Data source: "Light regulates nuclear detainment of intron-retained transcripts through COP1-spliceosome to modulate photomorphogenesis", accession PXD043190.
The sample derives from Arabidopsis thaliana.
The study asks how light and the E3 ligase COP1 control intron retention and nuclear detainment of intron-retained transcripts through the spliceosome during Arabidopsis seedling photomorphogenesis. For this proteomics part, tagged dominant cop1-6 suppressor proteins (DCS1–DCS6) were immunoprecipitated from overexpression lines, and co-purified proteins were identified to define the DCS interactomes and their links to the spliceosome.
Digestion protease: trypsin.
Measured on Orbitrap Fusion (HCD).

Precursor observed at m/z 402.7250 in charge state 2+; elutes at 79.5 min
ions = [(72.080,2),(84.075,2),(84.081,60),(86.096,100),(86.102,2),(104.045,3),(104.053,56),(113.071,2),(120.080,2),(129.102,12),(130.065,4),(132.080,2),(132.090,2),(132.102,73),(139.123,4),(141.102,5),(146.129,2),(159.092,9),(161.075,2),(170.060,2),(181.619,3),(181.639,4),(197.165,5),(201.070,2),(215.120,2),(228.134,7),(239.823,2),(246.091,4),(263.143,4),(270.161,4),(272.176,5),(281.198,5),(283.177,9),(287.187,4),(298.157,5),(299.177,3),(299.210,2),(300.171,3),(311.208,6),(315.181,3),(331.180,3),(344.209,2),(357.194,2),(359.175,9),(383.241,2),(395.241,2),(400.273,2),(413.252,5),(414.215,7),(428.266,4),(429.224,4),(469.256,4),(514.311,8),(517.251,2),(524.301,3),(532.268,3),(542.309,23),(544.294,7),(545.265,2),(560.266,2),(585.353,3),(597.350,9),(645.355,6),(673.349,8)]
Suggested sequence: KWLGGML (moderate, 80%)
Explained peaks: 86.10 (immonium L/I), 132.10 (y1), 84.08 (immonium K-NH3), 104.05 (immonium M), 542.31 (b5), 159.09 (immonium W), 359.18 (y4-H2O), 673.35 (b6), 514.31 (a5), 414.22 (internal-WLGG), 228.13 (internal-LGG), 645.36 (a6), 272.18 (internal-WL-CO), 298.16 (b2-NH3), 287.19 (a2), 263.14 (y2), 428.27 (b3), 246.09 (internal-GGM), 300.17 (internal-WL), 315.18 (b2), 524.30 (b5-H2O), 400.27 (a3), 357.19 (internal-WLG)